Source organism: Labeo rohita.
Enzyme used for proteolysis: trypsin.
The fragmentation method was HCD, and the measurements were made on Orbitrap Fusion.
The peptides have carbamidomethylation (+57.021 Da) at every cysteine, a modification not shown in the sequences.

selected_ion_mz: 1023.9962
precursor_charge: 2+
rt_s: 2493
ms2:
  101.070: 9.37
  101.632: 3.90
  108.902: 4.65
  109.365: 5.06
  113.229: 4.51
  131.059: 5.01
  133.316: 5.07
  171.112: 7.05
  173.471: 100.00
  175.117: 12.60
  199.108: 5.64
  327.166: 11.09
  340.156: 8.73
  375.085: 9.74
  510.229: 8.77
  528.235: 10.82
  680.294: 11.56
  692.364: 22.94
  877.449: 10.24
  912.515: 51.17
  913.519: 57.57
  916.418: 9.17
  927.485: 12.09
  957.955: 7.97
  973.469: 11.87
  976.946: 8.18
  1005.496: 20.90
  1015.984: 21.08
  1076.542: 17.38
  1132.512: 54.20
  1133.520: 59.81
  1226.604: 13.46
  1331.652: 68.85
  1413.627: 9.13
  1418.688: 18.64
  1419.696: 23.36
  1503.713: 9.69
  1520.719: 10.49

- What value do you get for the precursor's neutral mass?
  (m/z − 1.00728) × 2 = 2045.978 Da.

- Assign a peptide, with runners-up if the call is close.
  #1 TPQNSTSPSAAGANAPVTGYR (99%)

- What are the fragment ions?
  101.070 -> Q immonium, 171.112 -> a2, 175.117 -> y1, 199.108 -> b2, 327.166 -> b3, 340.156 -> int(PQN), 510.229 -> b5-H2O, 528.235 -> b5, 692.364 -> y6, 877.449 -> y8, 916.418 -> y19-NH3++, 973.469 -> y20++, 1005.496 -> y10, 1076.542 -> y11, 1331.652 -> y14, 1418.688 -> y15, 1419.696 -> y15 iso1

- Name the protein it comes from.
  Lipoma-preferred partner-like protein (ROHU_025749, A0A498MKU3), residues 163 to 183; it is shared, with other genes numbering 1.